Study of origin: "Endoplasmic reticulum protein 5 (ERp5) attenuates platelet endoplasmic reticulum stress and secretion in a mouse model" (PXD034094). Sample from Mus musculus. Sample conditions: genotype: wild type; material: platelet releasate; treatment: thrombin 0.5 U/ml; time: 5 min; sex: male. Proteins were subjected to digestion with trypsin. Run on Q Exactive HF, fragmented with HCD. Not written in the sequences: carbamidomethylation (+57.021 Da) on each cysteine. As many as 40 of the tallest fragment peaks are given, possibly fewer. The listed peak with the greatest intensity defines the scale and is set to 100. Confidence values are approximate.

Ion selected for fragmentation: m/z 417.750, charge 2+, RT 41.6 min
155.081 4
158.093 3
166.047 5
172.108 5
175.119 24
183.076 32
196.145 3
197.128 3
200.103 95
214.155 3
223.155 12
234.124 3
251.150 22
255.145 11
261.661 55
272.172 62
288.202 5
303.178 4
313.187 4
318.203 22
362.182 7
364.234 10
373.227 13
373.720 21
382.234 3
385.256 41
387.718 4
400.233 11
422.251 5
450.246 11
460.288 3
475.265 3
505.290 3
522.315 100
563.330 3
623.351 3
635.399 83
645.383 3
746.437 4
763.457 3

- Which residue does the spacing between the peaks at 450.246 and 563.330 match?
  The spacing comes out at 113.084. That corresponds to leucine or isoleucine (L/I), residue mass 113.084.

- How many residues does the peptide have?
  It has 7 residues.

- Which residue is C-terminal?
  R (arginine).

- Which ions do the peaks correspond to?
  175.12 y1 +R, 272.17 y2 +P, 385.26 y3 +I, 522.32 y4 +H, 261.66 y4++, 635.40 y5 +I, 318.20 y5++, 763.46 y6 +Q, 382.23 y6++, 200.10 b2 +AQ, 313.19 b3 +I, 450.25 b4 +H, 563.33 b5 +I, 158.09 y1-NH3, 255.15 y2-NH3, 505.29 y4-NH3, 746.44 y6-NH3, 373.72 y6-NH3++, 183.08 b2-NH3, 172.11 a2, 422.25 a4, 223.16 IH-CO internal, 251.15 IH internal, 364.23 IHI internal

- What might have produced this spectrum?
  AQIHIPR (99%)

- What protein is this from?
  Alpha-1-antitrypsin 1-4 (Serpina1d, Q00897), residues 302 to 308; it is shared, with other genes numbering 1.

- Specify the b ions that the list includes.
  b2, b3, b4 and b5.

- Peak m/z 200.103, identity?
  What appears at m/z 200.103 is b2, namely the first 2 residues (AQ), charge 1+.